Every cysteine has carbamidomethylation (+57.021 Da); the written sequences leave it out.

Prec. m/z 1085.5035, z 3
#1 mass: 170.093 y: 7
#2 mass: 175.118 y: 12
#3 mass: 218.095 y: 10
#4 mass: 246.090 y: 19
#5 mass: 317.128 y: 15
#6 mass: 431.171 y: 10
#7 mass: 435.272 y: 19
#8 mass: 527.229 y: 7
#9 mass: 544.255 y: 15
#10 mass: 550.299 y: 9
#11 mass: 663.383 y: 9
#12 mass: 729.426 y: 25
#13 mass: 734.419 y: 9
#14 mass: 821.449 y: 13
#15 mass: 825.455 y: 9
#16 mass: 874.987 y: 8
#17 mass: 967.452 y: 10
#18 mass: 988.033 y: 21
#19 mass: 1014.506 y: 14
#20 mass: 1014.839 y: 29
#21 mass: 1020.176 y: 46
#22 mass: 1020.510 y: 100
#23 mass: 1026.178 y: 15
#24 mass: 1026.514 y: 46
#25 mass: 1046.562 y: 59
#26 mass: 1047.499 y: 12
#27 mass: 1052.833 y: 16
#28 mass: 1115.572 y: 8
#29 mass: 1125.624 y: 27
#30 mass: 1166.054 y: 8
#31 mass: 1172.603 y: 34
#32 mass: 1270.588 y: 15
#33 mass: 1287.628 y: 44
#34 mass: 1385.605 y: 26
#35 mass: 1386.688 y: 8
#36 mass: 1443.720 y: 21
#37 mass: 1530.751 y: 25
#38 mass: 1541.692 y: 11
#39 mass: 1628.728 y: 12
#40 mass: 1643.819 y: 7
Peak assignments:
| m/z | ion |
|---|---|
| 175.118 | y1 +R |
| 729.426 | y7 |
| 1125.624 | y11 |
| 825.455 | y16^2 |
| 874.987 | y17^2 +V |
| 988.033 | y19^2 +PE |
| 1052.833 | prec-98^3 |
Peptide call: RGS(ph)MNNEMLS(ph)PEVGPVRDPLADGVEVLGR
ID confidence: low
Alternatives: none close
Observed mass: 3253.489 Da

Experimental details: The sample is from Mus musculus. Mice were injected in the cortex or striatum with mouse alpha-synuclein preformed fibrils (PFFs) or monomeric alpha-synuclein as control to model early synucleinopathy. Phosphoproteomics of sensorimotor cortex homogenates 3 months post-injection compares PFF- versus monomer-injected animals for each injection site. Digested with trypsin. MS/MS on Orbitrap Fusion Lumos, fragmentation by HCD.